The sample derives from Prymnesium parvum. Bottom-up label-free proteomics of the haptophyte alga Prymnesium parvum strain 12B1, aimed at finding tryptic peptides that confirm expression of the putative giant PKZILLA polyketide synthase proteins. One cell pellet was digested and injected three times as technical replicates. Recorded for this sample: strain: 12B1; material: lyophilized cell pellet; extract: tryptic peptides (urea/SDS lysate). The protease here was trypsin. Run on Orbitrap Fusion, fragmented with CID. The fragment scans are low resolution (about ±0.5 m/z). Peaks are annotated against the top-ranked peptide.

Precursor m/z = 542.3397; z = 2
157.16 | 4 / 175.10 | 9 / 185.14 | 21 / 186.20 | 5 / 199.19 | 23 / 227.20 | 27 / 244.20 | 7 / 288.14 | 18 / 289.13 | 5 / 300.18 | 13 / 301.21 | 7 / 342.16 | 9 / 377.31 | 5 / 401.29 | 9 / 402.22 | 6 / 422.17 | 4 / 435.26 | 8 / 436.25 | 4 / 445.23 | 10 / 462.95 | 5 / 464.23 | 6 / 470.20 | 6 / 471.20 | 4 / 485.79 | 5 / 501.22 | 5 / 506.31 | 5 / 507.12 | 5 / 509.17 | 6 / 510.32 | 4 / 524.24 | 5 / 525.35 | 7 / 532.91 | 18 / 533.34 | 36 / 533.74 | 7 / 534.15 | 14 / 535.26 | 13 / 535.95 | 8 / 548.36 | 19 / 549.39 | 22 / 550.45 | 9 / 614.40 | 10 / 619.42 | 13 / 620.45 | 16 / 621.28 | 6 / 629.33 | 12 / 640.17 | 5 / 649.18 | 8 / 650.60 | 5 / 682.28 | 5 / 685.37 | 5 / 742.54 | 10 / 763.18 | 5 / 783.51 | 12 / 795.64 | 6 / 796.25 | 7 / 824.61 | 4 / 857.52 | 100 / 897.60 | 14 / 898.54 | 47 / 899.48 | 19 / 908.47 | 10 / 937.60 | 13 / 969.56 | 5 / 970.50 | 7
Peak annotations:
y8	857.52
precursor-H2O²⁺	533.34
b2	227.20
a2	199.19
b9	937.60
y5	614.40
y7	742.54
b3	342.16
b5	470.20
y4	501.22
y9²⁺	485.79
b8	824.61
ID: ILDGALQLLK
Confidence in the match: almost certain, 98%
Mods: none
Explained intensity: 33%
Bond coverage: 7 of 9
Residues whose order the peaks leave open: G4-A5, Q7-L8